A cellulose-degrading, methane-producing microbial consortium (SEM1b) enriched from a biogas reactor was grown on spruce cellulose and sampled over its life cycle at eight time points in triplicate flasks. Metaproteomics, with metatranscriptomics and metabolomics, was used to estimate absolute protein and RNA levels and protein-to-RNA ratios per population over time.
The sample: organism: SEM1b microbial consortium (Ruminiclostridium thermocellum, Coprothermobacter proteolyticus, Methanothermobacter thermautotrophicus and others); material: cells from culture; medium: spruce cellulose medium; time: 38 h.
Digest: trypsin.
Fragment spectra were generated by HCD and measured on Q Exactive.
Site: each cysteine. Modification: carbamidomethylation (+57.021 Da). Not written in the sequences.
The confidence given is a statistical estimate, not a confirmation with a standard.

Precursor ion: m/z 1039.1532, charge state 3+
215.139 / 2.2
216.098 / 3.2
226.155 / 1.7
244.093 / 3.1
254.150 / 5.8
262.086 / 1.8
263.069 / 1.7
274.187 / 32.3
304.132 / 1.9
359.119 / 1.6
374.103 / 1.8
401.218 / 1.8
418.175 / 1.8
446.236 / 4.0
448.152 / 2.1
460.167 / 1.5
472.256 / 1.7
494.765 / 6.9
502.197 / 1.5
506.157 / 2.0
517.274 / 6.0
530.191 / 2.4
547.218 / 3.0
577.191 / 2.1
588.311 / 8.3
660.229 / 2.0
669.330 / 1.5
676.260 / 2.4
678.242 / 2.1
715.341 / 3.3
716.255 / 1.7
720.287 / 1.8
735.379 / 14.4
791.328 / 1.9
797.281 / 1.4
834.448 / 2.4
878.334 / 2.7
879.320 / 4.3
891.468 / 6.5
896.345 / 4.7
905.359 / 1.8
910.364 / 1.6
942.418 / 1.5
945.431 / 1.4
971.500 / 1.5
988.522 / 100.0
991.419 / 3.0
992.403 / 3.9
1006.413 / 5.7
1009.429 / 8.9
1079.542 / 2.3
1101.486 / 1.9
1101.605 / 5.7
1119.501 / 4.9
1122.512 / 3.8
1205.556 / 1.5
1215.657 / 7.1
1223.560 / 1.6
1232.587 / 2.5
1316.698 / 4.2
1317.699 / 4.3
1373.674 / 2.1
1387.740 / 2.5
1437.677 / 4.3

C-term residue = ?
Arginine [R].

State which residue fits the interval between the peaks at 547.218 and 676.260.
The match is glutamate (E): gap 129.042, residue mass 129.043.

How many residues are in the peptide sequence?
It contains 29 residues.

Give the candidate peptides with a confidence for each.
1. VGM[+15.9949]NEEGYILTNEDM[+15.9949]ATNIPGVFAAGDVR (very high)

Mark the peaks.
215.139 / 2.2 int(LT)
216.098 / 3.2 int(TN)
226.155 / 1.7 ?
244.093 / 3.1 int(NE)
254.150 / 5.8 int(PGV)
262.086 / 1.8 int(M[+15.9949]N)
263.069 / 1.7 int(DM[+15.9949])
274.187 / 32.3 y2
304.132 / 1.9 b3
359.119 / 1.6 int(NED)
374.103 / 1.8 ?
401.218 / 1.8 int(PGVF)
418.175 / 1.8 b4
446.236 / 4.0 y4
448.152 / 2.1 int(GM[+15.9949]NE)
460.167 / 1.5 int(TNED)
472.256 / 1.7 int(PGVFA)
494.765 / 6.9 y10^2+
502.197 / 1.5 ?
506.157 / 2.0 int(NEDM[+15.9949])
517.274 / 6.0 y5
530.191 / 2.4 b5-NH3
547.218 / 3.0 b5
577.191 / 2.1 ?
588.311 / 8.3 y6
660.229 / 2.0 ?
669.330 / 1.5 ?
676.260 / 2.4 b6
678.242 / 2.1 ?
715.341 / 3.3 ?
716.255 / 1.7 b7-NH3
720.287 / 1.8 ?
735.379 / 14.4 y7
791.328 / 1.9 ?
797.281 / 1.4 ?
834.448 / 2.4 y8
878.334 / 2.7 b8-H2O
879.320 / 4.3 b8-NH3
891.468 / 6.5 y9
896.345 / 4.7 b8
905.359 / 1.8 ?
910.364 / 1.6 ?
942.418 / 1.5 ?
945.431 / 1.4 b9-CH4SO
971.500 / 1.5 y10-NH3
988.522 / 100.0 y10
991.419 / 3.0 b9-H2O
992.403 / 3.9 b9-NH3
1006.413 / 5.7 ?
1009.429 / 8.9 b9
1079.542 / 2.3 ?
1101.486 / 1.9 ?
1101.605 / 5.7 y11
1119.501 / 4.9 ?
1122.512 / 3.8 b10
1205.556 / 1.5 b11-H2O
1215.657 / 7.1 y12
1223.560 / 1.6 b11
1232.587 / 2.5 ?
1316.698 / 4.2 y13
1317.699 / 4.3 y13 isotope
1373.674 / 2.1 ?
1387.740 / 2.5 y14
1437.677 / 4.3 ?

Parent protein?
Thioredoxin reductase (Cthe_1946, A3DGT5, Acetivibrio thermocellus), residues 369 to 397.

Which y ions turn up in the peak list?
y2, y4, y5, y6, y7, y8, y9, y10, y11, y12, y13 and y14.

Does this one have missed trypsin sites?
No missed sites.